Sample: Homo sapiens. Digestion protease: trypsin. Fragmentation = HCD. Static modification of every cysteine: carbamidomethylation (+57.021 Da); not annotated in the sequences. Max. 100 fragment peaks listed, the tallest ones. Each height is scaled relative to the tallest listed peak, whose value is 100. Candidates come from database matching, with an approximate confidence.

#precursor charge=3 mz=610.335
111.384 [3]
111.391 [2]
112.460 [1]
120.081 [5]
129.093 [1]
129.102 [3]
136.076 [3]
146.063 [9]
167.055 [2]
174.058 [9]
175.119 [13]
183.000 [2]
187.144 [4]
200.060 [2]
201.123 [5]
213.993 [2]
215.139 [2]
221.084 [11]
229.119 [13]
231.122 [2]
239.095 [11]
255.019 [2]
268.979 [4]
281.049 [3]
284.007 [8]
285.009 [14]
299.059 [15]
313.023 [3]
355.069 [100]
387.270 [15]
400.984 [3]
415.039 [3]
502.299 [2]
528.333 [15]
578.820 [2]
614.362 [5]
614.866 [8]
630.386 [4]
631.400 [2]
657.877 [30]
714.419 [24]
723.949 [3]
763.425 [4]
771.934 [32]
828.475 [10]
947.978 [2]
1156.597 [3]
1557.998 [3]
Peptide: [Acetyl]-MLDISGDRGVLKDVIR
Match probability: 99%
Elemental formula: C78H137N23O25S; Monoisotopic mass: 1827.9877 Da; Intensity explained: 45%; Measured neutral mass: 1827.983 Da; Order not shown by the fragments: G6-D7, R8-L11, V14-I15
Peak identities: 146.063 a1; 174.058 b1; 175.119 y1; 201.123 internal IS; 229.119 internal LD; 387.270 y3; 502.299 y4; 528.333 y9++; 614.362 y11++; 630.386 y5; 657.877 y12++; 714.419 y13++; 763.425 y14-NH3++; 771.934 y14++; 828.475 y15++